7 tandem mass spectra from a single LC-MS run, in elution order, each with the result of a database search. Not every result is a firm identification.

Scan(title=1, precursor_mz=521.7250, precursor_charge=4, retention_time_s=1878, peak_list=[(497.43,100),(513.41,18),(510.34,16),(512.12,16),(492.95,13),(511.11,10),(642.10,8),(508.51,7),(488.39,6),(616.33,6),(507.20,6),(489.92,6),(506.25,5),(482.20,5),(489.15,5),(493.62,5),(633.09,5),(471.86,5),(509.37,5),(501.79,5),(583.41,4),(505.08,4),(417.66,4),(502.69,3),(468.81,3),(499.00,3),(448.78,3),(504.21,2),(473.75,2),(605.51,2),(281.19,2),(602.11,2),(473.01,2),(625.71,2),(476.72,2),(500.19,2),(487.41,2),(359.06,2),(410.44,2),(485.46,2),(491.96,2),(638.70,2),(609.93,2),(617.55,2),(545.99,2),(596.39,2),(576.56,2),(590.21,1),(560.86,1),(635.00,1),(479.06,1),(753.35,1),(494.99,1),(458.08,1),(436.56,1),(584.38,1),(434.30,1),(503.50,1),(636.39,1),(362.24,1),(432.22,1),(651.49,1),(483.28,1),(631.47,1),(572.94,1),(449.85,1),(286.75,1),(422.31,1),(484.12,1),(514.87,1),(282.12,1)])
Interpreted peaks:
- 482.20: y8(2+)
- 512.12: b9-H3PO4(2+)
- 497.43: prec-H3PO4(4+)
Sequence: THS(+79.97)REQSSQESGEETRR
Reliability: 50%
Runners-up: T(+79.97)HSREQSSQESGEETRR (45%)
The peaks do not settle the modification site.
Source protein: Secretogranin-1 (Chgb, P16014)

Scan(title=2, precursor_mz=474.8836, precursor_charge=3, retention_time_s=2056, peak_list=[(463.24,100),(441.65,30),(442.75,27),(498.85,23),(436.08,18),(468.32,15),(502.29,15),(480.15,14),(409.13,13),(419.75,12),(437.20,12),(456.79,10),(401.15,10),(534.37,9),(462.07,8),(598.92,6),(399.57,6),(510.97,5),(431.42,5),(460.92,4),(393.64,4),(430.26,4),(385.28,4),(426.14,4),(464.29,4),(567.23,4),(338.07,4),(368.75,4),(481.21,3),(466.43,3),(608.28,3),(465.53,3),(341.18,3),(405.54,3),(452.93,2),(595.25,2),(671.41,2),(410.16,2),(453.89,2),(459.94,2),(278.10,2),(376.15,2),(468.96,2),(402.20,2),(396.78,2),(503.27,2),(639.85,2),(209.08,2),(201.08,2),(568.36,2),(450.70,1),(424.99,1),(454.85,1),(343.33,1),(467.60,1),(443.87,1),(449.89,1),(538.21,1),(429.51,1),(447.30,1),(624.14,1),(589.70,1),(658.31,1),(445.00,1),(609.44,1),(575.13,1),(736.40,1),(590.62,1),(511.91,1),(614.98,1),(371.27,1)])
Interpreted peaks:
- 595.25: y5
- 419.75: y7(2+) +SR
- 463.24: y8(2+) +S
- 498.85: y9(2+) +A
- 534.37: y10(2+) +A
- 338.07: b3-H2O
- 409.13: b4-H2O
- 480.15: b5-H2O
- 410.16: b4-H2O iso1
- 481.21: b5-H2O iso1
Sequence: EPEAASSRGS(+79.97)PVR
Reliability: 95%
Runners-up: none in contention
Source protein: Ubiquitin carboxyl-terminal hydrolase 39 (Usp39, Q3TIX9)

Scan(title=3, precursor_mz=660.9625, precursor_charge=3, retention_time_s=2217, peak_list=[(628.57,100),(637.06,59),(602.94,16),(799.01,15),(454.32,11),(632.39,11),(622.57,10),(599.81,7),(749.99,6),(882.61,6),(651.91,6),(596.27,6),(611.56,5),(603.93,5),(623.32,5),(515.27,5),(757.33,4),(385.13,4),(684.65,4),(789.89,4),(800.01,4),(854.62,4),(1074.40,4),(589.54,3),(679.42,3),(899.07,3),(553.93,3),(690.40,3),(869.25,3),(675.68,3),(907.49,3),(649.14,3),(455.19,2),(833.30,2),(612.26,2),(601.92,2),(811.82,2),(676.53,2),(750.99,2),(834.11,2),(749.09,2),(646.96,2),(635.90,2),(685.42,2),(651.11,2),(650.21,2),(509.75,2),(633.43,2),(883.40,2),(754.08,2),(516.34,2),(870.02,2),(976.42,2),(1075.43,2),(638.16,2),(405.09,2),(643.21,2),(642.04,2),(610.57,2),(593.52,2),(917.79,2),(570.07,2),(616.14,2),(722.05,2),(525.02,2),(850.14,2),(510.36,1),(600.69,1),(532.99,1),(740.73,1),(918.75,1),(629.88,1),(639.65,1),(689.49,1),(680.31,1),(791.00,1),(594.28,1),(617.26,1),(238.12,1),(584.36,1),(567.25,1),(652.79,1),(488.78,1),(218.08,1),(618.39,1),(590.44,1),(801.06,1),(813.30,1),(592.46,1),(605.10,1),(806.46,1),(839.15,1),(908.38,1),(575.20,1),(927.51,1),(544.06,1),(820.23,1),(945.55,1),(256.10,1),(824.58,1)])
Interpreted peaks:
- 515.27: y5
- 907.49: y8 +PKS(+79.97)
- 602.94: y11(2+) +PAE
- 799.01: y14(2+) +PKS(+79.97)
- 632.39: y17(3+) +PAE
- 385.13: b4
- 1074.40: b10
- 882.61: b16(2+)
- 637.06: y12-H3PO4(2+)
- 749.99: y14-H3PO4(2+)
- 679.42: b7-H3PO4
- 684.65: b13-H3PO4(2+)
- 833.30: b16-H3PO4(2+)
- 454.32: y8(2+) or a5
- 628.57: prec-H3PO4(3+)
- 516.34: y5 iso1
- 680.31: b7-H3PO4 iso1
- 908.38: y8 iso1
- 1075.43: b10 iso1
Sequence: SPAEPKS(+79.97)PAEPKS(+79.97)PAEAK
Reliability: 99%
Runners-up: none in contention
Source protein: Neurofilament heavy polypeptide (Nefh, P19246)

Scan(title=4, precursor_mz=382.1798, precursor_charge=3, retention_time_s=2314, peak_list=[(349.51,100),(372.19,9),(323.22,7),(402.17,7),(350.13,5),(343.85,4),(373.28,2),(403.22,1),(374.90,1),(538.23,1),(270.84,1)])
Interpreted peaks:
- 372.19: b6(2+)
- 323.22: b6-H3PO4(2+)
- 349.51: prec-H3PO4(3+)
Sequence: RSGS(+79.97)FQGAVR
Reliability: 40%
Runners-up: RS(+79.97)GSFQGAVR (20%)
The peaks do not settle the modification site.

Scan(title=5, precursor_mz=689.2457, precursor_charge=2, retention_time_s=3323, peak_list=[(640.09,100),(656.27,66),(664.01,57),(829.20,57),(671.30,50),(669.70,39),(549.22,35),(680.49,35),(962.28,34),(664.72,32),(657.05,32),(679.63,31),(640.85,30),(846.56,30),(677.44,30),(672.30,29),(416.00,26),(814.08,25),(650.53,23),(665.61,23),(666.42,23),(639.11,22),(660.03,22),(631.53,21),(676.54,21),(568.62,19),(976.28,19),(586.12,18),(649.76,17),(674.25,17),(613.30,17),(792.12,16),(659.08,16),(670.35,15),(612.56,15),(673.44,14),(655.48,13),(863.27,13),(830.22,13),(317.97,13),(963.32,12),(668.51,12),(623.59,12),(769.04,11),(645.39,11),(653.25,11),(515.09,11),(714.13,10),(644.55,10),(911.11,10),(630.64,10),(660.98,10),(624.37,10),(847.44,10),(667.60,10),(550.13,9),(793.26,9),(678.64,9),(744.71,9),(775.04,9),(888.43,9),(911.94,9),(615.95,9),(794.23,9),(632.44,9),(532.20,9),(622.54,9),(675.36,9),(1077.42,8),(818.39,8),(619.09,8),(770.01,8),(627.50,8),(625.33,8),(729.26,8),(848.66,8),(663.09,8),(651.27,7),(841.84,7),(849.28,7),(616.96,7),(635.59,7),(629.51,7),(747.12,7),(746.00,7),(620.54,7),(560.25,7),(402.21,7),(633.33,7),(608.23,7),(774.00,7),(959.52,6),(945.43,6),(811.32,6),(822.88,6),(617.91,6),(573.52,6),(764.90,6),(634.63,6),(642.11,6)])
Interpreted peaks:
- 416.00: y3 +DS(+79.97)D
- 515.09: y4 +V
- 586.12: y5 +A
- 714.13: y6 +Q
- 829.20: y7 +D
- 976.28: y8 +F
- 402.21: b4
- 549.22: b5 +F
- 664.01: b6 +D
- 792.12: b7 +Q
- 863.27: b8 +A
- 962.28: b9 +V
- 1077.42: b10 +D
- 317.97: y3-H3PO4
- 811.32: y7-H2O
- 532.20: b5-NH3
- 945.43: b9-NH3
- 640.09: prec-H3PO4(2+)
- 680.49: prec-H2O(2+)
- 550.13: b5 iso1
- 793.26: b7 iso1
- 830.22: y7 iso1
- 963.32: b9 iso1
Sequence: SENAFDQAVDS(+79.97)D
Reliability: 99%
Runners-up: none in contention
Source protein: Ectonucleoside triphosphate diphosphohydrolase 3 (Entpd3, Q8BFW6)

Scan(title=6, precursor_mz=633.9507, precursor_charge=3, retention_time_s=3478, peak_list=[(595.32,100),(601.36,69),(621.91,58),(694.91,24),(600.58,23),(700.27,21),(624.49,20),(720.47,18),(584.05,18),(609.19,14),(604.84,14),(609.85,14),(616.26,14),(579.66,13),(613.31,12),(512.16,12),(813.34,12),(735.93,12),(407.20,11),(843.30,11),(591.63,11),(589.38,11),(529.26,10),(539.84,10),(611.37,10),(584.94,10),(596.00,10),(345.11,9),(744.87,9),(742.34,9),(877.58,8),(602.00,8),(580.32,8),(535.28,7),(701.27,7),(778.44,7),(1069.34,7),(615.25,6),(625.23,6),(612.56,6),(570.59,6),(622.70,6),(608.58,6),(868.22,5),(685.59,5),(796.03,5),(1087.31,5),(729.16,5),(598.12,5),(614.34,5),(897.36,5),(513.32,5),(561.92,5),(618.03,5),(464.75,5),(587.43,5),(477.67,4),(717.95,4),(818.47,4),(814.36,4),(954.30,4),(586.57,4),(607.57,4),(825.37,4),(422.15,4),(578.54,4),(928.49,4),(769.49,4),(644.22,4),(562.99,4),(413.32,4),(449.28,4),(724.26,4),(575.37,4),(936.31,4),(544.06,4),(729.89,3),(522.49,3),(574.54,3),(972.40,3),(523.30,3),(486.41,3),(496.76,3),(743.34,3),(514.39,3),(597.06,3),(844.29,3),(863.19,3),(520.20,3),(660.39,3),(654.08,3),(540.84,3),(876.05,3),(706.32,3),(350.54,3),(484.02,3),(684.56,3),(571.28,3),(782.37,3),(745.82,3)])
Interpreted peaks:
- 345.11: y3 +PTK
- 512.16: y4 +S(+79.97)
- 613.31: y5 +T
- 742.34: y6 +E
- 843.30: y7 +T
- 972.40: y8 +E
- 1087.31: y9 +D
- 700.27: b6
- 813.34: b7 +L
- 407.20: b7(2+)
- 928.49: b8 +D
- 529.26: b9(2+) +E
- 579.66: b10(2+) +T
- 694.91: b12(2+) +ET
- 877.58: b15(2+) +S(+79.97)PT
- 724.26: y6-H2O
- 601.36: prec-H3PO4(3+)
- 513.32: y4 iso1
- 614.34: y5 iso1
- 701.27: b6 iso1
- 743.34: y6 iso1
- 814.36: b7 iso1
- 844.29: y7 iso1
Sequence: HQSYLALDETETS(+79.97)PTK
Reliability: 98%
Runners-up: none in contention
Source protein: 480-kDa ankyrinG (Ank3, W6PPR4)

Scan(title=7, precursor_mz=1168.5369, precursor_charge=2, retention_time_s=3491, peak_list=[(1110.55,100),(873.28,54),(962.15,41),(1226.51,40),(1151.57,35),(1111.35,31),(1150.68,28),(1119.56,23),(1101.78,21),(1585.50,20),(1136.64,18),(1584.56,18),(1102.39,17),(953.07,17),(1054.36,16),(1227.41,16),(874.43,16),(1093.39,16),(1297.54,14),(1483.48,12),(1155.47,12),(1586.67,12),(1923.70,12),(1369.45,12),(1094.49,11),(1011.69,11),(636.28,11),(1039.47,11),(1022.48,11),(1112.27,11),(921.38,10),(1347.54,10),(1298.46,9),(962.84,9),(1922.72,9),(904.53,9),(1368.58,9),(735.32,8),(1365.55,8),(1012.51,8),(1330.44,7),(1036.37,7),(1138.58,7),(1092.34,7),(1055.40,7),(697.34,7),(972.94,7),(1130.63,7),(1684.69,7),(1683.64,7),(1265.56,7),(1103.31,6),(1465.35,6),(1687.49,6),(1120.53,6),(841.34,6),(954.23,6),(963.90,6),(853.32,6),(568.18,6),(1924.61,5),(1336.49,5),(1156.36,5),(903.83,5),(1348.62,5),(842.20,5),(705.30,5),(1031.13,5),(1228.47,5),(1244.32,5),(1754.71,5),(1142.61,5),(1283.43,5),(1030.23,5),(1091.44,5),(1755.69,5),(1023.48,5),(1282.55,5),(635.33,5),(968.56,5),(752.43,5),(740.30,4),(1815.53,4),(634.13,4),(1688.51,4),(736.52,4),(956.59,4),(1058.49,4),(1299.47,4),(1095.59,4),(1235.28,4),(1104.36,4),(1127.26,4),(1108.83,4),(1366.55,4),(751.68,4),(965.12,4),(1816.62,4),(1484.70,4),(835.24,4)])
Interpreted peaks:
- 634.13: y6
- 705.30: y7 +A
- 873.28: y9 +PA
- 1054.36: y10 +T(+79.97)
- 1155.47: y11 +T
- 1226.51: y12 +A
- 1297.54: y13 +A
- 1368.58: y14 +A
- 1483.48: y15 +D
- 1584.56: y16 +T
- 1683.64: y17 +V
- 1754.71: y18 +A
- 1922.72: y20 +PA
- 962.15: y20(2+)
- 1011.69: y21(2+) +V
- 752.43: b8
- 853.32: b9 +T
- 968.56: b10 +D
- 1039.47: b11 +A
- 1110.55: b12 +A
- 1282.55: b14 +AT
- 1036.37: y10-H2O
- 904.53: y19-H2O(2+)
- 953.07: y20-H2O(2+)
- 635.33: b7-H2O
- 636.28: b7-NH3
- 735.32: b8-NH3
- 1022.48: b11-NH3
- 1093.39: b12-NH3
- 1265.56: b14-NH3
- 1365.55: b15-H3PO4
- 1119.56: prec-H3PO4(2+)
- 736.52: b8-NH3 iso1
- 874.43: y9 iso1
- 1023.48: b11-NH3 iso1
- 1055.40: y10 iso1
- 1094.49: b12-NH3 iso1
- 1156.36: y11 iso1
- 1227.41: y12 iso1
- 1298.46: y13 iso1
- 1366.55: b15-H3PO4 iso1
- 1585.50: y16 iso1
- 1755.69: y18 iso1
- 1923.70: y20 iso1
Sequence: QADVPAAVTDAAATT(+79.97)PAAEDAATK
Reliability: 98%
Runners-up: none in contention
Source protein: Neuromodulin (Gap43, P06837)

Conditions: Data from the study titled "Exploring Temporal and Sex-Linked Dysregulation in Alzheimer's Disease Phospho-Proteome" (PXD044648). The sample under study is from Mus musculus. Sample conditions: material: hippocampus; time: 9 months of age; extract: TiO2-enriched phosphopeptides. Peptides were produced with trypsin as the protease. Mass spectrometer LTQ Orbitrap Elite, fragmentation CID. Fragment m/z values are accurate only to about 0.5.